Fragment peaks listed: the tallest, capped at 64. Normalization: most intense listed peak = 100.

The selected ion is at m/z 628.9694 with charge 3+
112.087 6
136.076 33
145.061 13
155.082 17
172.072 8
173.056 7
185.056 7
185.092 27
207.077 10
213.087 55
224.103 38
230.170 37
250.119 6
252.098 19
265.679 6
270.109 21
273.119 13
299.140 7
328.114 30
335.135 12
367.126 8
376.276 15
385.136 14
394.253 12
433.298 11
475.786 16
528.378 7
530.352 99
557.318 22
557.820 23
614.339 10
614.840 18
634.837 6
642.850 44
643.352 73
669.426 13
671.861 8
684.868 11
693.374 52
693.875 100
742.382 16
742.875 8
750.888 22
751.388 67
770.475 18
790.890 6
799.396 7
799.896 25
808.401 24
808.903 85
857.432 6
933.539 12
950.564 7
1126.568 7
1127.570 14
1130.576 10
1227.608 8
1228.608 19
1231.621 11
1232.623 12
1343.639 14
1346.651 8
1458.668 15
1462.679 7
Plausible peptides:
1. DGPDDTGNYYTRPGK[+229.1629] (prob. 99%)
Formula: C78[13C]4H122N21[15N]O29; Bonds covered: 12 of 14; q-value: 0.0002; Source protein: Cytochrome c1, heme protein, mitochondrial (Cyt-c1, Q9VRL0); Residues whose order the peaks leave open: D1-G2, T11-R12
Ions assigned:
y1: 376.276
y2: 433.298
y3: 530.352
y3++: 265.679
y5++: 394.253
y6: 950.564
y6++: 475.786
y7++: 557.318
y8++: 614.339
y9++: 642.850
y10++: 693.374
y11++: 750.888
y12++: 808.401
b2: 173.056
b3: 270.109
b4: 385.136
y4-NH3: 669.426
y5-NH3: 770.475
y6-NH3: 933.539
y12-H2O++: 799.396
b3-H2O: 252.098
b4-H2O: 367.126
a2: 145.061
internal GP: 155.082
internal GN: 172.072
internal PD-CO: 185.092
internal PD: 213.087
internal TGN: 273.119
internal PDD: 328.114
internal GNY: 335.135
Imm-R-NH3: 112.087
Imm-Y: 136.076
whole tag: 230.170
y7++ isotope: 557.820

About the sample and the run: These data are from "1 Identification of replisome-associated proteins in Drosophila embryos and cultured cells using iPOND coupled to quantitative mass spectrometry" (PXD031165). The sample was prepared from Drosophila melanogaster. The sample: extract: iPOND streptavidin pull-down of EdU-labelled nascent chromatin; multiplexed conditions: EdU pulse and thymidine chase replicates. The digest was prepared with trypsin. Fragmentation was done with HCD.